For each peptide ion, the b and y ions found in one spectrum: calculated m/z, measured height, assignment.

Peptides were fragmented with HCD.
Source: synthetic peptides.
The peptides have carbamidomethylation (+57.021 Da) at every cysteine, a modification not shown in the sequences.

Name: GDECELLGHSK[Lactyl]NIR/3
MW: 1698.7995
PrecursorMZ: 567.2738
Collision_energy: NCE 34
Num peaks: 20
173.0557 390 b2
175.1190 254 y1
288.2030 53 y2
302.0983 93 b3
345.2007 10 y5^2
402.2459 97 y3
413.7301 418 y6^2
442.2408 639 y7^2
462.1289 14 b4
498.7829 641 y8^2
555.3250 444 y9^2
602.3621 167 y4
619.8462 350 y10^2
689.3940 786 y5
821.8963 13 y13^2
826.4530 242 y6
883.4744 999 y7
996.5585 375 y8
1109.6426 129 y9
1238.6852 40 y10

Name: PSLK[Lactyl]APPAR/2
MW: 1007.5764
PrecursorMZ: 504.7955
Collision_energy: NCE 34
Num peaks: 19
175.1190 207 y1
185.0921 307 b2
220.6344 18 y4^2
246.1561 34 y2
285.1683 7 b5^2
298.1761 109 b3
333.6947 10 b6^2
343.2088 78 y3
356.2110 50 y6^2
412.7531 48 y7^2
440.2616 999 y4
498.2922 146 b4
511.2987 954 y5
569.3293 73 b5
666.3821 8 b6
711.4148 726 y6
824.4988 428 y7
834.4720 13 b8
911.5309 654 y8

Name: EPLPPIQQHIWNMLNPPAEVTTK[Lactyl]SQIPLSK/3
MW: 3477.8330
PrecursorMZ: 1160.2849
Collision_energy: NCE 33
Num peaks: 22
147.1128 57 y1
227.1026 123 b2
234.1448 214 y2
340.1867 62 b3
347.2289 66 y3
444.2816 999 y4
557.3657 108 y5
772.4564 97 y7
792.9032 61 b13^2
834.4644 576 y15^2
903.4935 50 b8
972.5724 68 y8
1040.5524 61 b9
1073.6201 51 y9
1153.6365 106 b10
1174.6677 104 y10
1273.7362 57 y11
1288.6807 51 y22^2
1339.7157 63 b11
1570.8687 169 y14
1667.9214 286 y15
1811.9261 90 b15

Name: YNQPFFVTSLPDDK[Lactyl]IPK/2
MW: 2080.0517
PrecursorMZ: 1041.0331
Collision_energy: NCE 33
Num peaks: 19
147.1128 196 y1
244.1656 945 y2
278.1135 719 b2
357.2496 105 y3
406.1721 435 b3
503.2249 155 b4
557.3657 206 y4
672.3926 191 y5
787.4196 40 y6
797.3617 81 b6
884.4724 999 y7
896.4301 72 b7
997.5565 211 y8
1084.5885 279 y9
1185.6361 772 y10
1284.7046 427 y11
1431.7729 178 y12
1578.8414 59 y13
1675.8942 308 y14

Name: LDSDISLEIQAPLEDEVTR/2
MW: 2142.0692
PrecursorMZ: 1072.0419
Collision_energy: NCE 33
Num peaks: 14
175.1190 498 y1
229.1183 264 b2
316.1503 278 b3
375.2350 214 y3
431.1772 440 b4
504.2776 444 y4
619.3046 201 y5
958.4840 999 y8
1029.5211 717 y9
1157.5797 537 y10
1270.6637 647 y11
1399.7063 538 y12
1512.7904 221 y13
1599.8224 197 y14

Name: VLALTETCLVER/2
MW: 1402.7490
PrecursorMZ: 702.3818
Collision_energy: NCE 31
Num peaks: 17
175.1190 523 y1
213.1598 999 b2
284.1969 829 b3
304.1616 78 y2
397.2809 19 b4
403.2299 80 y3
498.3286 40 b5
504.2449 16 y8^2
516.3140 53 y4
676.3447 118 y5
728.4189 5 b7
777.3923 268 y6
906.4349 386 y7
1007.4826 765 y8
1120.5667 243 y9
1191.6038 428 y10
1304.6879 30 y11

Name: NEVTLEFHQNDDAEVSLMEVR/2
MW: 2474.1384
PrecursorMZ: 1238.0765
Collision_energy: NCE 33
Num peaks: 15
175.1190 678 y1
244.0928 759 b2
274.1874 516 y2
343.1612 612 b3
444.2089 354 b4
734.3865 617 y6
821.8781 484 y14^2
895.4124 322 y15^2
970.4629 349 b8
1033.5347 623 y9
1148.5616 669 y10
1377.6315 638 y12
1505.6901 446 y13
1642.7489 999 y14
1789.8174 682 y15

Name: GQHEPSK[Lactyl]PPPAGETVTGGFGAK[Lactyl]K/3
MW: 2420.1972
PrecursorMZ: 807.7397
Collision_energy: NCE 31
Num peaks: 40
147.1128 269 y1
186.0873 130 b2
275.1244 11 b5^2
323.1462 300 b3
347.2289 199 y2
418.2660 50 y3
418.6985 32 b7^2
419.2269 81 y8^2
452.1888 750 b4
467.2249 301 b8^2
475.2875 284 y4
515.7513 44 b9^2
564.2776 25 b10^2
599.7962 77 b11^2
622.3559 176 y5
628.3069 24 b12^2
679.3774 297 y6
692.8282 35 b13^2
696.3619 165 y14^2
736.3988 620 y7
744.8883 765 y15^2
792.8863 55 b15^2
793.4147 808 y16^2
836.3897 708 b7
837.4465 999 y8
893.4727 40 y17^2
933.4424 30 b8
936.5149 175 y9
1030.4952 53 b9
1037.5626 164 y10
1166.6052 32 y11
1198.5851 102 b11
1223.6266 315 y12
1255.6066 18 b12
1294.6637 145 y13
1384.6492 34 b13
1391.7166 144 y14
1485.6969 12 b14
1488.7693 62 y15
1584.7653 15 b15

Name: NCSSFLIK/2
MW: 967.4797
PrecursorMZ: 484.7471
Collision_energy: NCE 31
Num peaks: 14
147.1128 999 y1
260.1969 621 y2
260.6783 13 y4^2
275.0808 321 b2
362.1129 26 b3
373.2809 301 y3
427.7257 168 y7^2
449.1449 19 b4
520.3494 122 y4
596.2133 11 b5
607.3813 324 y5
694.4134 930 y6
709.2974 37 b6
854.4440 173 y7

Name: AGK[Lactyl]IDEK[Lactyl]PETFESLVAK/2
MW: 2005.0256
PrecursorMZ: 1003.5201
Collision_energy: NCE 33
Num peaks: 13
147.1128 93 y1
218.1499 100 y2
329.1819 999 b3
517.3344 99 y5
557.2930 79 b5
793.4454 82 y7
886.4517 63 b7
894.4931 89 y8
1120.5885 943 y10
1320.7046 122 y11
1449.7472 71 y12
1564.7740 274 y13
1677.8582 109 y14

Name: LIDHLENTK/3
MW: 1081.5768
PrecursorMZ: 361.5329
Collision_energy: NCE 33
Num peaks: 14
147.1128 611 y1
227.1754 24 b2
240.1343 23 b4^2
248.1605 406 y2
361.1976 307 b6^2
362.2034 424 y3
371.1981 999 y6^2
428.7116 406 y7^2
479.2613 123 b4
485.2536 98 y8^2
491.2460 574 y4
604.3301 909 y5
741.3890 253 y6
856.4159 227 y7

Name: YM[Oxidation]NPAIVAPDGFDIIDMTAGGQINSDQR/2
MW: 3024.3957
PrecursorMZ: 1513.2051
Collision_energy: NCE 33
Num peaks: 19
175.1190 459 y1
303.1775 999 y2
311.1060 547 b2
425.1489 562 b3
505.2365 143 y4
522.2017 227 b4
593.2388 446 b5
619.2794 285 y5
706.3229 274 b6
732.3635 177 y6
805.3913 221 b7
974.4650 496 y9
1045.5021 356 y10
1146.5498 244 y11
1277.5903 612 y12
1392.6172 307 y13
1505.7013 309 y14
1618.7854 158 y15
1937.9022 262 y18

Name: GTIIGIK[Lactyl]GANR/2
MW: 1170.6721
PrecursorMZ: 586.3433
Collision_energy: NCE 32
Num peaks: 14
159.0764 20 b2
175.1190 165 y1
272.1605 91 b3
289.1619 42 y2
385.2445 7 b4
394.2247 12 y7^2
417.2205 97 y4
450.7667 38 y8^2
555.3501 4 b6
617.3365 96 y5
730.4206 124 y6
787.4421 999 y7
900.5261 153 y8
1013.6102 19 y9

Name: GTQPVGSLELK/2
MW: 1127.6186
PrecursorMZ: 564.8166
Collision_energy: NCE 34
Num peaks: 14
147.1128 167 y1
159.0764 65 b2
260.1969 118 y2
287.1350 25 b3
373.2263 14 y7^2
384.1878 18 b4
389.2395 49 y3
421.7527 60 y8^2
502.3235 50 y4
589.3555 40 y5
646.3770 400 y6
745.4454 138 y7
842.4982 999 y8
869.4363 12 b9